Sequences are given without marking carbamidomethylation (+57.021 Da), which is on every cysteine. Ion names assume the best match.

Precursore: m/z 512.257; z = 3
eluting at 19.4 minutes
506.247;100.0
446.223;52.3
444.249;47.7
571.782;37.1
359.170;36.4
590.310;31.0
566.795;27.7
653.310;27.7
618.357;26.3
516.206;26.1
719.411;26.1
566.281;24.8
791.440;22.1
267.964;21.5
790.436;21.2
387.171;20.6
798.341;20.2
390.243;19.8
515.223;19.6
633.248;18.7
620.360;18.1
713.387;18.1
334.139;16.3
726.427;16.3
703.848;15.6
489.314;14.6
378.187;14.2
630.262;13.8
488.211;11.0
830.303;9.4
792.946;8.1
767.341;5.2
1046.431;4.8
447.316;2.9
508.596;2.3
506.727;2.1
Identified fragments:
  390.243 y3 +SKR
  489.314 y4 +V
  618.357 y5 +E
  719.411 y6 +T
  790.436 y7 +A
  444.249 y8++ +P
  566.281 y10++ +ED
  703.848 y13++ +AGF
  1046.431 b10
  387.171 b4-NH3
  515.223 b5-H2O
  516.206 b5-NH3
  630.262 b6-H2O
  798.341 b8-H2O
  506.247 p-H2O+++
  334.139 internal-GFE
Rank 1: QAGFEDPATEVSKR (confident)
Mods: none | Formula: C65H103N19O24 | Calculated mass: 1533.7423 Da | Source protein: Uncharacterized protein (CHLRE_13g581600v5, A8HTX7)

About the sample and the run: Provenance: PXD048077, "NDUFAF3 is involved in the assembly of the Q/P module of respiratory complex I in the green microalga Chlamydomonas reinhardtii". The sample was prepared from Chlamydomonas reinhardtii. Conditions of this sample: material: purified mitochondria; extract: immunoprecipitation eluate. The protein sample was treated with trypsin for digestion. Mass spectrometer used: Q Exactive.